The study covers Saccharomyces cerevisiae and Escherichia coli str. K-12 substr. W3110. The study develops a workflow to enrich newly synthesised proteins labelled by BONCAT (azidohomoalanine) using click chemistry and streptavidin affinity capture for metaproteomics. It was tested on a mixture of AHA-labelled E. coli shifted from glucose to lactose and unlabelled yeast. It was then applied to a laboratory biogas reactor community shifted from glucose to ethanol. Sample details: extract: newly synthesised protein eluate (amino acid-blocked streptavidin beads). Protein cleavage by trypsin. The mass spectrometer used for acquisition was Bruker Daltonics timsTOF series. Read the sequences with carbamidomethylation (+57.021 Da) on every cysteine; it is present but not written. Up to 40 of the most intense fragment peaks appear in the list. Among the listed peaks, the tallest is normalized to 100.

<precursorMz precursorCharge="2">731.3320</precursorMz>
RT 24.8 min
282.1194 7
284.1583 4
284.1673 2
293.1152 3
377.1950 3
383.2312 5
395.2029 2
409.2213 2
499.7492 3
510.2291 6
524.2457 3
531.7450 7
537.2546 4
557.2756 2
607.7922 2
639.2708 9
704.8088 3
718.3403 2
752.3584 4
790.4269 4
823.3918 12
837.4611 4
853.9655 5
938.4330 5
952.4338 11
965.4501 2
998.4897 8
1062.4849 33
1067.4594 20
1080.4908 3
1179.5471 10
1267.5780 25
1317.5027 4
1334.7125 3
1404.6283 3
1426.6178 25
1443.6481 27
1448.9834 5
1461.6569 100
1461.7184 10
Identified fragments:
409.2213  y3
524.2457  y4
752.3584  y6
952.4338  y8
1067.4594  y9
1267.5780  y11
1404.6283  y12
282.1194  b3
395.2029  b4
510.2291  b5
639.2708  b6
823.3918  b8
377.1950  b4-H2O
1461.6569  parent
Proposed sequence: GHSIDEALDDYAR, 99%
Modified residues: none; Chemical formula: C61H92N18O24; Calculated mass: 1460.6532 Da; Precursor mass error: -2.6 ppm; Intensity explained: 53%; Backbone bonds with an ion: 10 of 12; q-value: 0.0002; Protein match: Starvation-sensing protein RspA (rspA, P38104); Species: Escherichia coli; Specificity: one end was not made by the enzyme; Order taken from the database: Y11-R13